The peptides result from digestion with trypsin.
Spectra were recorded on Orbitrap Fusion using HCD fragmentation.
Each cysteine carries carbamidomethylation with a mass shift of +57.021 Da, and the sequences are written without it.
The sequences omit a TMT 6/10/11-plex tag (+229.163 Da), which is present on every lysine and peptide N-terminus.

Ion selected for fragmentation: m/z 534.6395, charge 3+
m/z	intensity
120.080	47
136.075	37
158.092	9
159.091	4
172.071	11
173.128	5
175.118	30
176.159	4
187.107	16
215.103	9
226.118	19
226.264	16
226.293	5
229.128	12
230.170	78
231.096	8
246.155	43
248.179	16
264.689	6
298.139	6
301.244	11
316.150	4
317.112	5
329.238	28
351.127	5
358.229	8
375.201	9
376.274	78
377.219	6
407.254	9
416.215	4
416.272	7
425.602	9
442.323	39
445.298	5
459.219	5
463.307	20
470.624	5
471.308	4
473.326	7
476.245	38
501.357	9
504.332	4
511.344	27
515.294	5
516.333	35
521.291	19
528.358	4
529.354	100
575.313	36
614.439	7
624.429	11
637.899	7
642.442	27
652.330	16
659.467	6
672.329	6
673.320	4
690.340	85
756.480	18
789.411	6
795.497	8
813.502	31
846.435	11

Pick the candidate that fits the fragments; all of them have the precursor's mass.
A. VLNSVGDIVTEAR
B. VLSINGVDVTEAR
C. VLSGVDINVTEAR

Chosen: B (VLSINGVDVTEAR). Matched b and y ions per candidate: 7 for A, 14 for B and 8 for C.

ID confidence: 0.99
Peaks accounted for:
* 529.354 = b3
* 690.340 = y6
* 230.170 = tag ion
* 246.155 = y2
* 442.323 = b2
* 476.245 = y4
* 575.313 = y5
* 813.502 = b6
* 175.118 = y1
* 329.238 = b1
* 511.344 = b3-H2O
* 642.442 = b4
* 756.480 = b5
* 187.107 = internal VD-CO
* 229.128 = y2-NH3
* 172.071 = internal NG
* 624.429 = b4-H2O
* 301.244 = a1
* 846.435 = y8
* 158.092 = y1-NH3
* 375.201 = y3
* 215.103 = internal VD
* 501.357 = a3
* 231.096 = internal TE
* 795.497 = b6-H2O
* 614.439 = a4
* 789.411 = y7
* 298.139 = internal DVT-H2O
* 672.329 = y6-H2O
* 459.219 = y4-NH3
* 673.320 = y6-NH3
* 316.150 = internal DVT